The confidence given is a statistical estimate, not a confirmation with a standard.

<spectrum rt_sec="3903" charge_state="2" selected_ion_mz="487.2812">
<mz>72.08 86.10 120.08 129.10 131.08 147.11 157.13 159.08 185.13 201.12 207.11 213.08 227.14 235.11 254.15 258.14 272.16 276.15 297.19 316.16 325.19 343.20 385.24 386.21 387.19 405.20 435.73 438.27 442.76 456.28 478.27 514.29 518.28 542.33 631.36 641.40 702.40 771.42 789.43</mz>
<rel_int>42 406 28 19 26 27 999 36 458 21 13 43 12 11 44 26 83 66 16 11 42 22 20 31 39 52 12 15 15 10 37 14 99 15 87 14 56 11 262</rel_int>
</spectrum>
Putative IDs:
#1 ALSALLEEK - very high
PTMs: none; Molecular formula: C43H76N10O15; Calculated monoisotopic mass: 972.5492 Da; Share of listed intensity explained: 93%; Bond coverage: 7 of 8; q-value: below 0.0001; From protein: Spermidine synthase (CNAG_03476, J9VTF4); Location: 642-650; Order not shown by the fragments: A1-L2
Assignments: a(2) 157.13, b(2) 185.13, imm. L/I 86.10, y(7) 789.43, y(4) 518.28, y(5) 631.36, b(3) 272.16, y(2) 276.15, y(6) 702.40, y(3) 405.20, b(3)-H2O 254.15, b(4)-H2O 325.19, y(3)-H2O 387.19, p-H2O++ 478.27, internal SA 159.08, y(7)-H2O++ 386.21, y(1) 147.11, internal SA-CO 131.08, y(2)-H2O 258.14, b(4) 343.20, internal LS 201.12, internal LSAL 385.24, y(1)-H2O 129.10, b(5)-H2O 438.27, y(8)-H2O++ 442.76, y(7)-H2O 771.42, b(5) 456.28

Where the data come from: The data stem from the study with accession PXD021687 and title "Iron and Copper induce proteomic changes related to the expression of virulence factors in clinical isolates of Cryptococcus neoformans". The sample was prepared from Cryptococcus neoformans VNI. Cells were broken by bead beating in lysis buffer and the cytoplasmic extract was cleaned on a concentrator gel. Proteins were reduced, alkylated and digested in-gel with trypsin. Label-free nanoLC-MS/MS was run on an EASY-nLC1000 with a Q Exactive HF. Conditions of this sample: strain: clinical isolate 2807 (VNI); material: cytoplasmic protein extract of yeast cells; medium: minimal medium. Proteolytic enzyme: trypsin. The mass spectrometer used for acquisition was Q Exactive HF.